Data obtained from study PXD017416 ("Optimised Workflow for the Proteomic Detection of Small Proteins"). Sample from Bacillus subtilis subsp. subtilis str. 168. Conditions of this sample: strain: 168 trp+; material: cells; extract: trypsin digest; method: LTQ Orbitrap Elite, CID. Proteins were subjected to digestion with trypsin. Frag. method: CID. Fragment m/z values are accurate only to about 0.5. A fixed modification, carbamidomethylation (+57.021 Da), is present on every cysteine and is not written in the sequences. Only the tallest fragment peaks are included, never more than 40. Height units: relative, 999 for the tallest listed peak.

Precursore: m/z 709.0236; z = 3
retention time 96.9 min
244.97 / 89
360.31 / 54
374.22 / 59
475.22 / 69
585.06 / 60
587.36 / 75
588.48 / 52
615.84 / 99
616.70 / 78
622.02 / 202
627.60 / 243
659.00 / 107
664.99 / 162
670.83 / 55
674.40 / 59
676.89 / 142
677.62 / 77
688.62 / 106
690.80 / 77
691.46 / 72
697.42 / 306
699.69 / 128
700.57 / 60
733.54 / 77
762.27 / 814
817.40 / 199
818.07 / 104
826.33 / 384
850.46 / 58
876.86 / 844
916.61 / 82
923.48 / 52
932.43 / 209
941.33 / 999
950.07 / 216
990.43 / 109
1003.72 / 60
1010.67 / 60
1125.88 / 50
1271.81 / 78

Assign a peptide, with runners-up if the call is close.
#1 DEETQGLVHISEVTHGFVK (prob. 0.99)

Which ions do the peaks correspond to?
y5 = 587.36 | y6 +T = 688.62 | y8 +EV = 916.61 | y9 +S = 1003.72 | y12²⁺ +VHI = 676.89 | y13²⁺ +L = 733.54 | y14²⁺ +G = 762.27 | y15²⁺ +Q = 826.33 | y16²⁺ +T = 876.86 | y17²⁺ +E = 941.33 | y18³⁺ +E = 670.83 | b2 +DE = 244.97 | b3 +E = 374.22 | b4 +T = 475.22 | b18²⁺ = 990.43 | y18-H2O³⁺ = 664.99 | y11²⁺ or b17³⁺ = 627.60 | y15-H2O²⁺ or y15-NH3²⁺ = 817.40

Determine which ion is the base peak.
The ion y17²⁺ accounts for m/z 941.33: the last 17 residues (ETQGLVHISEVTHGFVK), charge 2+.

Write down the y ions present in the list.
y5, y6, y8, y9, y12, y13, y14, y15, y16, y17 and y18.

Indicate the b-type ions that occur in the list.
b2, b3, b4 and b18.